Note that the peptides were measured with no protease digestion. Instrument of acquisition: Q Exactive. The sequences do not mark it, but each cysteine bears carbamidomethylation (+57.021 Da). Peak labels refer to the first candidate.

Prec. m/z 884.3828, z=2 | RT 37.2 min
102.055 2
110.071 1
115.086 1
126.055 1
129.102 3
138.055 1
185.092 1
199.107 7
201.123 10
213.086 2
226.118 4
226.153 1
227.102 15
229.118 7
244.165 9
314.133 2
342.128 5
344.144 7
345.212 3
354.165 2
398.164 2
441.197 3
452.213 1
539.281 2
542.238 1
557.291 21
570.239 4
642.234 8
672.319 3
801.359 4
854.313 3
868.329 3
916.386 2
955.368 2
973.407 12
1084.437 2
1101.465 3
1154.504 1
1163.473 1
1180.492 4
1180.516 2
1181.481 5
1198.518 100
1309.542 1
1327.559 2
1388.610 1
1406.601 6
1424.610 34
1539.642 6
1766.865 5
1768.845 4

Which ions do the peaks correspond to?
1198.518 y11, 1424.610 y13, 557.291 y5, 227.102 PE internal, 973.407 y9, 201.123 a2, 244.165 y2, 642.234 PQGDED internal, 229.118 b2, 199.107 TP internal, 344.144 b3, 1539.642 y14, 1406.601 y13-18, 342.128 DPE internal, 1181.481 y11-17, 570.239 b5, 226.118 PQ internal, 801.359 y7, 345.212 y3, 129.102 y1-18, 1101.465 y10, 441.197 b4, 672.319 y6, 213.086 DP internal, 539.281 y5-18, 916.386 y8, 1180.516 y11-18, 398.164 PQGD internal, 102.055 imm E, 314.133 PDT internal, 1327.559 y12, 1084.437 y10-17, 185.092 DP-28 internal, 226.153 y2-18, 1309.542 y12-18, 452.213 PEPQ internal

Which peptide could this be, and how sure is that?
DLDPEPQGDEDPDTPK - almost certain